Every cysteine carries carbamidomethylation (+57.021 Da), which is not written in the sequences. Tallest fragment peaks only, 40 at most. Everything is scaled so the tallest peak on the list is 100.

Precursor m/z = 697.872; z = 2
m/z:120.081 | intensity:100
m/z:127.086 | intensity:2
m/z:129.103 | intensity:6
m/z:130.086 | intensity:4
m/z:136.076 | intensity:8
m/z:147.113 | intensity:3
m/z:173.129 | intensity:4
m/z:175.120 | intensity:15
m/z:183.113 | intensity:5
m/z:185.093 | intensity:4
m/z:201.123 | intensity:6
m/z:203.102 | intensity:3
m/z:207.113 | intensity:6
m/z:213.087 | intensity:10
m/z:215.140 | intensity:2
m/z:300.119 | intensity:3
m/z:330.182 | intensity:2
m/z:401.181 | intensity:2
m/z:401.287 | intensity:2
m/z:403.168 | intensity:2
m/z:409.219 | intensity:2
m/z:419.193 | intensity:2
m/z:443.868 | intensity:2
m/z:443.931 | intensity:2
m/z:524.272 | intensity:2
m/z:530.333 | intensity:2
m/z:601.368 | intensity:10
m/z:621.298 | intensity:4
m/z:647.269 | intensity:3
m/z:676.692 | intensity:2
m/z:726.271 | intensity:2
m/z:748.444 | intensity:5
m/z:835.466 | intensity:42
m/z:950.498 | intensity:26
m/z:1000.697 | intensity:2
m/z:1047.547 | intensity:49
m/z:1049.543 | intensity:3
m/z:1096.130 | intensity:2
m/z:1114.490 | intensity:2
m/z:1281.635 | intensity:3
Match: ISFPDSFAEIIR (confident, 99%)
Chemical formula: C65H99N15O19
Explained intensity: 82%
Precursor neutral mass: 1393.729 Da
Annotation:
immonium F	120.081
y9	1047.547
y7	835.466
y8	950.498
y1	175.120
y5	601.368
PD internal	213.087
b2	201.123
y6	748.444
b2-H2O	183.113
PD-CO internal	185.093
a2	173.129
y11	1281.635
PDSFAE internal	647.269
PDS internal	300.119
y3	401.287
y9 2+	524.272
y4	530.333
b3-H2O	330.182

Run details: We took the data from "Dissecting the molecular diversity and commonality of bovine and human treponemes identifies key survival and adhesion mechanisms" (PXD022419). Experimental condition: material: cell pellet. Proteolysis: trypsin. Recorded on Q Exactive.